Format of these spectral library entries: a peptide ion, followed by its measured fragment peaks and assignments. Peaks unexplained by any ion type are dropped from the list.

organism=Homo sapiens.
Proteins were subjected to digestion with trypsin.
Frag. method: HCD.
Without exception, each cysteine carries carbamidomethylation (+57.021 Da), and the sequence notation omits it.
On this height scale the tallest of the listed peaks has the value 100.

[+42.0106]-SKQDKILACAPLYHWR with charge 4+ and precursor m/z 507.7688
101.071 14 Imm-Q
102.055 15 a1
110.071 29 Imm-H
133.043 16 Imm-C(cam)
136.076 100 Imm-Y
159.091 25 Imm-W
175.119 25 y1
230.150 11 a2
358.209 11 a3
361.199 14 y2
436.231 35 y6++
498.256 22 y3
570.295 13 b10-H2O++
629.324 60 b5
661.316 29 y4
714.418 14 a6
742.409 34 b6
774.404 18 y5
871.456 85 y6
942.493 25 y7
Confidence: 0.98